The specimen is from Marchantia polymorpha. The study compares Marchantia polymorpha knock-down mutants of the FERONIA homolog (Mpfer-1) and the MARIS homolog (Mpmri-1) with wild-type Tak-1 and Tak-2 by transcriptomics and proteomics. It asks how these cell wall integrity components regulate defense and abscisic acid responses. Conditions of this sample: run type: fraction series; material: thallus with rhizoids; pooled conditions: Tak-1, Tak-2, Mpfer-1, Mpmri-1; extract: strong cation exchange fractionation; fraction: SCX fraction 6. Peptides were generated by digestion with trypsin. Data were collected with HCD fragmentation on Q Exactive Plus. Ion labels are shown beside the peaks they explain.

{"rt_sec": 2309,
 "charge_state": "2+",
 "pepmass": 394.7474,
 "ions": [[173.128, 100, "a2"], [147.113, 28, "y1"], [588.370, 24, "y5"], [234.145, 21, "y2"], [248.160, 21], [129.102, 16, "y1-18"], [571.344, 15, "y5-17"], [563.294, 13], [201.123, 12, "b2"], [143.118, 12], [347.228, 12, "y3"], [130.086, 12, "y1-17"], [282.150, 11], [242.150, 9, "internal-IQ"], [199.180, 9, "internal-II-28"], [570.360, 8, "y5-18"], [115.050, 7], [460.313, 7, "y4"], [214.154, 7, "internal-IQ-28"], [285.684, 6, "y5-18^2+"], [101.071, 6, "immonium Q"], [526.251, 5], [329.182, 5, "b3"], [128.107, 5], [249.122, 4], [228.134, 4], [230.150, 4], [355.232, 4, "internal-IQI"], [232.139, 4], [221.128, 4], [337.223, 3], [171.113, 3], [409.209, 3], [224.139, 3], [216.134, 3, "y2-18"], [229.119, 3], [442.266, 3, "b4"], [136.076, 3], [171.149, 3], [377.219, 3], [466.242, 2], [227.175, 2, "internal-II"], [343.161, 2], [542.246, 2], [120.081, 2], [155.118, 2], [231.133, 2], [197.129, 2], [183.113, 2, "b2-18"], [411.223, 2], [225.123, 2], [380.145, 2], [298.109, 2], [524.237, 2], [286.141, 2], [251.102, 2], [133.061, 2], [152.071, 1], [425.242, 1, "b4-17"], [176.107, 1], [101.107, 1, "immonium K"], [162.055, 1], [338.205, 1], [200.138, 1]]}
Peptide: SIQIISK
Est. probability: 0.95
PTMs: none | Error: -0.1 ppm | Cleavages seen: 5 of 6 | Precursor neutral mass: 787.480 Da